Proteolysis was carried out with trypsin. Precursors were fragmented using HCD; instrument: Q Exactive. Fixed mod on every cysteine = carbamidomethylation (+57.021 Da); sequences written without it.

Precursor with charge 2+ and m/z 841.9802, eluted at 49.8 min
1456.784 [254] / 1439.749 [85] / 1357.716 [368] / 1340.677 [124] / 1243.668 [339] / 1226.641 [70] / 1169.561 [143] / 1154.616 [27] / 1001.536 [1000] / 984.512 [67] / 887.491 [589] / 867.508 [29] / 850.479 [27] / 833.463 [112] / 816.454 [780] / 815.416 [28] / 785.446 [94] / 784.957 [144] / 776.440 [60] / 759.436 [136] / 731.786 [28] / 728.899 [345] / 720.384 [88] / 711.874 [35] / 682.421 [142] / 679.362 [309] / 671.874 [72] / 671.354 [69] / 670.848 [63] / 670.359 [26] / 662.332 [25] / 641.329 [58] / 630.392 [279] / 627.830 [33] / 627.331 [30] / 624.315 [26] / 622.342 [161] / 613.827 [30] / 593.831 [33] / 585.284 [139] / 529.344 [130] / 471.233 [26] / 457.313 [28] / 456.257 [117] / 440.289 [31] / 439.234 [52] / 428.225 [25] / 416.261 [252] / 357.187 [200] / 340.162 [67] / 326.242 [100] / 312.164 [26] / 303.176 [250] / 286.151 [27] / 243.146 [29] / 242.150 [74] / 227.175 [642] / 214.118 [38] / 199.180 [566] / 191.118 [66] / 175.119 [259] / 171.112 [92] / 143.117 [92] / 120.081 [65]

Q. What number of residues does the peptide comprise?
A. Residue count: 14.

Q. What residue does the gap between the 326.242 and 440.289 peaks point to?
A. The spacing of 114.047 matches asparagine (N), whose residue mass is 114.043.

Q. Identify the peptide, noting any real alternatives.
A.
#1 LIVNK[GG]NAGETLLQR (firm, 99%)

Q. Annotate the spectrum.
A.
175.119 → y(1)
303.176 → y(2)
416.261 → y(3)
529.344 → y(4)
630.392 → y(5)
759.436 → y(6)
816.454 → y(7)
887.491 → y(8)
1001.536 → y(9)
1243.668 → y(10)
622.342 → y(10)(2+)
1357.716 → y(11)
679.362 → y(11)(2+)
1456.784 → y(12)
728.899 → y(12)(2+)
785.446 → y(13)(2+)
227.175 → b(2)
326.242 → b(3)
440.289 → b(4)
682.421 → b(5)
867.508 → b(7)
1154.616 → b(10)
286.151 → y(2)-NH3
984.512 → y(9)-NH3
1226.641 → y(10)-NH3
613.827 → y(10)-NH3(2+)
1340.677 → y(11)-NH3
670.359 → y(11)-H2O(2+)
670.848 → y(11)-NH3(2+)
1439.749 → y(12)-NH3
720.384 → y(12)-NH3(2+)
776.440 → y(13)-H2O(2+)
850.479 → b(7)-NH3
199.180 → a(2)
833.463 → precursor-NH3(2+)
214.118 → VN internal
242.150 → LQ internal
357.187 → NK[GG] internal
428.225 → K[GG]NA internal
456.257 → VNK[GG] internal
471.233 → NK[GG]N internal
671.354 → y(11)-NH3(2+) iso1